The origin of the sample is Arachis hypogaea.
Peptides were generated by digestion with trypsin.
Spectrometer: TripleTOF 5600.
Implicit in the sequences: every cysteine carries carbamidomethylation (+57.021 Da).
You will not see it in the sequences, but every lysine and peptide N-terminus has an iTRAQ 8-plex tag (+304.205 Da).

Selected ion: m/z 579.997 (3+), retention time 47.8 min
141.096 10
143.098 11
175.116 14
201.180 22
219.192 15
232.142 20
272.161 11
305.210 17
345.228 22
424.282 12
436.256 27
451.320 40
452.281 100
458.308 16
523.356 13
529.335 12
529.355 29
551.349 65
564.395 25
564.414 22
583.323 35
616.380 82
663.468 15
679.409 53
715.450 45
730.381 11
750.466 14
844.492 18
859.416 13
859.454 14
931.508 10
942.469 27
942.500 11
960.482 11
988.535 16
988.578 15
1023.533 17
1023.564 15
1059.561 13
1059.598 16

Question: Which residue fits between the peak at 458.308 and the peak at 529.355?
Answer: For a gap of 71.047, the match is alanine (A), with residue mass 71.037.

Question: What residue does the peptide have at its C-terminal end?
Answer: Residue: arginine (R).

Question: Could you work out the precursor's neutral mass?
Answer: From (m/z − 1.00728) × 3 we get 1736.969 Da.

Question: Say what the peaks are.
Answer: y1 +R (175.116); y2 +G (232.142); y3 +L (345.228); y4 +L (458.308); y5 +A (529.355); y6 +S (616.380); y7 +V (715.450); y8 +E (844.492); y9 +S (931.508); y10 +G (988.535); y11 +A (1059.598); b1 +F (452.281); b2 +V (551.349); b3 +Q (679.409); b7 (1023.533); a1 (424.282); a2 (523.356); int. SAL (272.161); tag ion (305.210)

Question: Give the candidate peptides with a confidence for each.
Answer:
- FVQAGSEVSALLGR (almost certain)

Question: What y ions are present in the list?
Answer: y1, y2, y3, y4, y5, y6, y7, y8, y9, y10 and y11.